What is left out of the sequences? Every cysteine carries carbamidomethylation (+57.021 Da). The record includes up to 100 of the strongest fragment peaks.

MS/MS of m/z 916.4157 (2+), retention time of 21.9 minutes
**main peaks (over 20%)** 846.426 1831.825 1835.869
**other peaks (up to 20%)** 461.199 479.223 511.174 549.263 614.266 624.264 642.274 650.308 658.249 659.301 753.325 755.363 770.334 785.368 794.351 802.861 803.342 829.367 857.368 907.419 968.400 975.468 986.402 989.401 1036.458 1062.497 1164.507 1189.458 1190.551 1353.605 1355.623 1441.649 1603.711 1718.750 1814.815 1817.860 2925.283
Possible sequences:
- LDYSYQSEPVTDTASR (0.99)
Molecular formula: C78H118N20O31 | Matched intensity: 77% | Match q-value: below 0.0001 | Protein match: Glucose-methanol-choline oxidoreductase N-terminal domain-containing protein (PDIGIT_LOCUS3265, A0A9W4U8Q6) | Position in protein: 62-77 | Species: Periconia digitata | Precursor neutral mass: 1830.817 Da
Annotation:
549.26: y5
650.31: y6
846.43: y8
975.47: y9
1062.50: y10
1190.55: y11
1353.61: y12
1603.71: y14
1718.75: y15
642.27: b5
770.33: b6
857.37: b7
986.40: b8
461.20: b4-H2O
624.26: b5-H2O
968.40: b8-H2O
1164.51: b10-H2O
829.37: a7
907.42: precursor-H2O^2
1831.83: precursor

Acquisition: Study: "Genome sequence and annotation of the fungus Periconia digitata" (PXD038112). Taxonomy: Periconia digitata. The peptides result from digestion with trypsin. These spectra were measured on timsTOF Pro.